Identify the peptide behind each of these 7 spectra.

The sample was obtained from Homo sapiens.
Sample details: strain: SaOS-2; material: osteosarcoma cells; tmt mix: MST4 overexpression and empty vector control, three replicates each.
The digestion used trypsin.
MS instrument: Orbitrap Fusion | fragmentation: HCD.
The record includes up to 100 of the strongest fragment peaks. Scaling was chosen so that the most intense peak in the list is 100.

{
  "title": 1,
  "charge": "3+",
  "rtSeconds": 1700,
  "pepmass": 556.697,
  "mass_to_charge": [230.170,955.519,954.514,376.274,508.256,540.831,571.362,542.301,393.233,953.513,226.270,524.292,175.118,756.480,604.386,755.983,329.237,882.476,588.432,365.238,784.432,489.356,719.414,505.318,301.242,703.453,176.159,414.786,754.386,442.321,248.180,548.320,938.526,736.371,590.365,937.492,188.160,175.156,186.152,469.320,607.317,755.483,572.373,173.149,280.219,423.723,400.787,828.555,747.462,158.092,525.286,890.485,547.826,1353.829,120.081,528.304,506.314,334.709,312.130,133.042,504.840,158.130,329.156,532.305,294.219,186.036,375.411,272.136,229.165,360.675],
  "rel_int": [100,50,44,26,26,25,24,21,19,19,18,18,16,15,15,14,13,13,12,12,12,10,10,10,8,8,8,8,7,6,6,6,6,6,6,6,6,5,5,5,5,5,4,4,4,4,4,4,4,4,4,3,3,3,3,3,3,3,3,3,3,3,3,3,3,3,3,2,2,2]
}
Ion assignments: cleaved tag 230.170, b1(2+) 294.219, y1 376.274, b3(2+) 414.786, y2 489.356, b5(2+) 540.831, y3 588.432, b6(2+) 590.365, y4 703.453, b3 828.555
Best candidate: (+229.16)-K(+229.16)LQHDVLK(+229.16)
Confidence in the match: fairly confident
Runners-up: -
Molecular formula: C68[13C]12H137N16[15N]3O18
Theoretical neutral mass: 1667.0703 Da
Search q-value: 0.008
Taxon: Homo sapiens
Residues whose order the peaks leave open: L2-Q3

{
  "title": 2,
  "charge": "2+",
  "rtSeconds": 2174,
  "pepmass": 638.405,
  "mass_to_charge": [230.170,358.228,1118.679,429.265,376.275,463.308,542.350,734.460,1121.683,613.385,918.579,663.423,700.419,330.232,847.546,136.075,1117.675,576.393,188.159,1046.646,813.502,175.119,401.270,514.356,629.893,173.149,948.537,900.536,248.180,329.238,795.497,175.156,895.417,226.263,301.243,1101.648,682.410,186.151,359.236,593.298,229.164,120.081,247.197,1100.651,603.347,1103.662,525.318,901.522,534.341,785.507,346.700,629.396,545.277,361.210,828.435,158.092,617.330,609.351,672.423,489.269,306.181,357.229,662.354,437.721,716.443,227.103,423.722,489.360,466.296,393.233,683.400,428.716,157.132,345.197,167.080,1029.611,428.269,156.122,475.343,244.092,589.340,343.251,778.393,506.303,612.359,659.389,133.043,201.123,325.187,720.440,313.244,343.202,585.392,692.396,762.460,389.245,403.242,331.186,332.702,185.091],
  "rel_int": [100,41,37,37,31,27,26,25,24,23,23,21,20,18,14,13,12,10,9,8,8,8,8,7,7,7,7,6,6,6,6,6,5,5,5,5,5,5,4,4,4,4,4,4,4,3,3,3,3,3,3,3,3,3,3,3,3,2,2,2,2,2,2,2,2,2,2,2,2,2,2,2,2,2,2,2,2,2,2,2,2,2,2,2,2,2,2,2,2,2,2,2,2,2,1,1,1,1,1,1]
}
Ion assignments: internal SI 201.123, cleaved tag 230.170, a1 330.232, b1 358.228, y1 376.275, a2 401.270, b2 429.265, y2 463.308, a3 514.356, b3-NH3 525.318, b3 542.350, y3 576.393, a4 585.392, b4 613.385, p-H2O(2+) 629.396, p-NH3(2+) 629.893, y4 663.423, a5 672.423, b5-H2O 682.410, b5 700.419, y5-H2O 716.443, y5 734.460, a6 785.507, b6-H2O 795.497, b6 813.502, y6 847.546, b7 900.536, y7 918.579
Best candidate: (+229.16)-QALASISK(+229.16)
Confidence in the match: confident
Runners-up: -
Molecular formula: C51[13C]8H104N12[15N]2O16
Theoretical neutral mass: 1274.7964 Da
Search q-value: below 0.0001
Taxon: Homo sapiens
Residues whose order the peaks leave open: none

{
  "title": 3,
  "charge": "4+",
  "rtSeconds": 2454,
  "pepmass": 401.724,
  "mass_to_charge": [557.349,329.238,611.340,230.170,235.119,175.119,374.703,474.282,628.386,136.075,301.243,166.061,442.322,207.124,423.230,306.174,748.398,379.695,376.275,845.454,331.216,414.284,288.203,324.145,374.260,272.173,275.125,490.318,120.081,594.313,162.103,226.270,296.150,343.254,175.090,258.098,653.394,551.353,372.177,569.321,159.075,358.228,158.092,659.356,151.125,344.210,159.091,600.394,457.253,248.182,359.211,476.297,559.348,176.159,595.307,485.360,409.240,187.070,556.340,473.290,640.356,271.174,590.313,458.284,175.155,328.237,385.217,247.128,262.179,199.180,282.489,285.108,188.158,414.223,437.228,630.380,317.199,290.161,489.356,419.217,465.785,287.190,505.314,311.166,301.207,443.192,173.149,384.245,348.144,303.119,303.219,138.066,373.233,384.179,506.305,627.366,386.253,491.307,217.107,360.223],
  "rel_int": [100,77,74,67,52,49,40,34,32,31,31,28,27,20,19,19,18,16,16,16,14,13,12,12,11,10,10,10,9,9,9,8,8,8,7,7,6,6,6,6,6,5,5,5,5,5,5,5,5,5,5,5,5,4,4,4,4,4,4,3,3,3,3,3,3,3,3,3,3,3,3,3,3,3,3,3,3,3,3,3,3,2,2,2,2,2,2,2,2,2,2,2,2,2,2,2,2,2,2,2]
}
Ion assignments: y1-NH3 158.092, internal DA-CO 159.075, imm W 159.091, y1 175.119, internal DA 187.070, internal PH-CO 207.124, cleaved tag 230.170, internal PH 235.119, internal HH-CO 247.128, y2-NH3 271.174, internal HH 275.125, y6(3+) 282.489, y2 288.203, internal HW-CO 296.150, a1 301.243, y4(2+) 306.174, internal HW 324.145, b1 329.238, internal PHH 372.177, y5(2+) 374.703, y6(2+) 423.230, internal HWI 437.228, b2 442.322, y3-NH3 457.253, y3 474.282, b3 557.349, y4-NH3 594.313, a4 600.394, y4 611.340, b4 628.386, y5 748.398, y6 845.454
Best candidate: (+229.16)-VLDAMPHHWIR
Confidence in the match: confident
Runners-up: -
Molecular formula: C71[13C]4H115N20[15N]O16S
Theoretical neutral mass: 1602.8656 Da
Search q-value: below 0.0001
Taxon: Homo sapiens
Residues whose order the peaks leave open: none

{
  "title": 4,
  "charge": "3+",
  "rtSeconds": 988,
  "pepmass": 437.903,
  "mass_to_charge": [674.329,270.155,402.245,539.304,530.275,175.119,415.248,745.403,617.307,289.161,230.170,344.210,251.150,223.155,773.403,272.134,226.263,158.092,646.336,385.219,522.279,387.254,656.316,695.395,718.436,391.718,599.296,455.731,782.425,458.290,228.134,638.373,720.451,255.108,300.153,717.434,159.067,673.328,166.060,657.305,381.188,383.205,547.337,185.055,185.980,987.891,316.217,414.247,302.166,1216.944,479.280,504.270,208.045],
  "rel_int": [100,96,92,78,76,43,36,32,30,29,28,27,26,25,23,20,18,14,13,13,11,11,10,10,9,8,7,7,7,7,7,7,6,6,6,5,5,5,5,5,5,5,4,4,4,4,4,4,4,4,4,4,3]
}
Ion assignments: y1-NH3 158.092, y1 175.119, internal HL-CO 223.155, internal LN 228.134, cleaved tag 230.170, internal HL 251.150, y4(2+) 270.155, y2-NH3 272.134, y2 289.161, a1 316.217, b1 344.210, internal SGVH 381.188, y7-NH3(2+) 383.205, y3-NH3 385.219, a2 387.254, y7(2+) 391.718, y3 402.245, b2 415.248, b7(2+) 455.731, y4-NH3 522.279, b3 530.275, y4 539.304, b4-H2O 599.296, b4 617.307, y5 638.373, a5 646.336, b5-H2O 656.316, b5-NH3 657.305, b5 674.329, y6 695.395, a6 745.403, b6 773.403, y7 782.425
Best candidate: (+229.16)-NADSGVHLNR
Confidence in the match: confident
Runners-up: -
Molecular formula: C51[13C]4H91N18[15N]O18
Theoretical neutral mass: 1310.6894 Da
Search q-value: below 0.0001
Taxon: Homo sapiens
Residues whose order the peaks leave open: none

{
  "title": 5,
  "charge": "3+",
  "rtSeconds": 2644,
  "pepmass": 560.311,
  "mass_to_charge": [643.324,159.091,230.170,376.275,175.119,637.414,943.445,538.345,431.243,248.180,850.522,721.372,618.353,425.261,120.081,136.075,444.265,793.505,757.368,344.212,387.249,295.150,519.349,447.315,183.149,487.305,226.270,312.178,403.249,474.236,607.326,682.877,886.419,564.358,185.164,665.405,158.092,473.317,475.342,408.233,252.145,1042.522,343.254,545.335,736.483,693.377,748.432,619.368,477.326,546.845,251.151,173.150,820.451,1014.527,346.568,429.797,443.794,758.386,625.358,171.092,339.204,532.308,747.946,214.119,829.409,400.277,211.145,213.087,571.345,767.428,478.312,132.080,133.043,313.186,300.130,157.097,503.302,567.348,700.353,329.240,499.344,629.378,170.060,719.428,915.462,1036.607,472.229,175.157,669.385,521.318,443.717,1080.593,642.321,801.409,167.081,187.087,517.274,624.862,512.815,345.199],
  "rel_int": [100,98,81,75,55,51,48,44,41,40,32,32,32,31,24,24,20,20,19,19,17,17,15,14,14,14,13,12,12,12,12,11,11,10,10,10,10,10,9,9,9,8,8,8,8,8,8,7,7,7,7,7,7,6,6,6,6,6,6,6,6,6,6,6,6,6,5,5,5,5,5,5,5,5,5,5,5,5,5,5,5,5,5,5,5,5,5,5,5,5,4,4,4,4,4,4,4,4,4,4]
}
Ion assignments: internal GV 157.097, y1-NH3 158.092, imm W 159.091, y1 175.119, internal PD 213.087, internal GGV 214.119, cleaved tag 230.170, internal LH 251.151, y2-NH3 295.150, y2 312.178, internal GGVV 313.186, b1 344.212, a2 403.249, y3-NH3 408.233, y3 425.261, b2 431.243, y4-NH3 521.318, y4 538.345, y5 637.414, b4 643.324, y6 736.483, y7 793.505, a5 801.409, b5 829.409, y8 850.522, b6 886.419, b7 943.445, y9 1036.607, b8 1042.522
Best candidate: (+229.16)-NSPDWGGVVILHR
Confidence in the match: confident
Runners-up: -
Molecular formula: C73[13C]4H120N21[15N]O20
Theoretical neutral mass: 1677.9154 Da
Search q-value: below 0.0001
Taxon: Homo sapiens
Residues whose order the peaks leave open: P3-D4

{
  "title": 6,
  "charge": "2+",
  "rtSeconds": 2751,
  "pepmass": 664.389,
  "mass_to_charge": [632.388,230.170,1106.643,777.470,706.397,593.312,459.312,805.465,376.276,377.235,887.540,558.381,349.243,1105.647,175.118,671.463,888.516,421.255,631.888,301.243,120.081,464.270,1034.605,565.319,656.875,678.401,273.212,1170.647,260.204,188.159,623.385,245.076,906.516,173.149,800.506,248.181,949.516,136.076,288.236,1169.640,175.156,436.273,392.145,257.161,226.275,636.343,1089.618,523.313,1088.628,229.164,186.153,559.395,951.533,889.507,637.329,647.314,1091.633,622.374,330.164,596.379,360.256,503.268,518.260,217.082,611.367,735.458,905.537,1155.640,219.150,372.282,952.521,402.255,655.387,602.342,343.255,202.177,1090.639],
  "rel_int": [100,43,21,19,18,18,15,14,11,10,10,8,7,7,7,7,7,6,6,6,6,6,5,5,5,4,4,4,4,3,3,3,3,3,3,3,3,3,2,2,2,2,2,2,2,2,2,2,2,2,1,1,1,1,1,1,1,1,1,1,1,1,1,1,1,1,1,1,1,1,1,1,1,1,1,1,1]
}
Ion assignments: imm F 120.081, cleaved tag 230.170, internal SEL 330.164, a1 349.243, y1 376.276, b1 377.235, a2 436.273, y2-CH4SO 459.312, b2 464.270, y2 523.313, y3-CH4SO 558.381, a3 565.319, b3 593.312, y3 622.374, p-CH4SO(2+) 632.388, p-H2O(2+) 655.387, y4-CH4SO 671.463, a4 678.401, b4 706.397, y4 735.458, a5 777.470, y5-CH4SO 800.506, b5 805.465, y6-CH4SO 887.540, y6 951.533
Best candidate: (+229.16)-FSELVM(+15.99)K(+229.16)
Confidence in the match: confident
Runners-up: -
Molecular formula: C55[13C]8H104N10[15N]2O16S
Theoretical neutral mass: 1326.7623 Da
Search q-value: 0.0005
Taxon: Homo sapiens
Residues whose order the peaks leave open: none

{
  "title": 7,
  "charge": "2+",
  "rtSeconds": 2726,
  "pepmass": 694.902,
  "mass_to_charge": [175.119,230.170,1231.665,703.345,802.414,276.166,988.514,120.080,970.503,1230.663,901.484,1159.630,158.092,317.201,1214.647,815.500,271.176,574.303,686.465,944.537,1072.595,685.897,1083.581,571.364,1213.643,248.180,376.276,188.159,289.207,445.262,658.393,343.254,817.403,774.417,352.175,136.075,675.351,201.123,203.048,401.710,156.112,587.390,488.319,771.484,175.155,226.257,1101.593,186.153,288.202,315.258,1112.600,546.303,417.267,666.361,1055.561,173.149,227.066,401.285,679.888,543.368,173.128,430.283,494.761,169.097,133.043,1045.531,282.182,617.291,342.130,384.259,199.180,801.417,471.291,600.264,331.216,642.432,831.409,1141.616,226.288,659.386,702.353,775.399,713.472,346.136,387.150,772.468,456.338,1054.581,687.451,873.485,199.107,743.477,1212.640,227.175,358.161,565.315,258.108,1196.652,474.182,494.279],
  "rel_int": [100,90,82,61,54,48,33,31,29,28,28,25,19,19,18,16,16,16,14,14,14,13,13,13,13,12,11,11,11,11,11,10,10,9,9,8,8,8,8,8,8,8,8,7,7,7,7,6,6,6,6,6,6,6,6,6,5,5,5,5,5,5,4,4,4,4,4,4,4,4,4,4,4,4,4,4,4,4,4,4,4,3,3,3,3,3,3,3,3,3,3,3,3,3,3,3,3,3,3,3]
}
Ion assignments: y1-NH3 158.092, internal SL-CO 173.128, y1 175.119, internal LL-CO 199.180, internal SL 201.123, internal LL 227.175, cleaved tag 230.170, internal QE 258.108, y2-NH3 271.176, y2 288.202, a1 289.207, b1 317.201, internal EEV 358.161, y3-NH3 384.259, internal QEE 387.150, y3 401.285, a2 417.267, b2 445.262, y4-NH3 471.291, y4 488.319, a3 546.303, b3 574.303, y5 587.390, a4 675.351, p-H2O(2+) 685.897, y6 686.465, b4 703.345, a5 774.417, b5 802.414, y7 815.500, a6 873.485, b6 901.484, y8 944.537, b7-H2O 970.503, b7 988.514, y9-H2O 1054.581, y9-NH3 1055.561, y9 1072.595, b8-H2O 1083.581, b8 1101.593, b9-H2O 1196.652
Best candidate: (+229.16)-SQEEVVSLLR
Confidence in the match: confident
Runners-up: -
Molecular formula: C57[13C]4H106N15[15N]O20
Theoretical neutral mass: 1387.7874 Da
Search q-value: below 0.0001
Taxon: Homo sapiens
Residues whose order the peaks leave open: none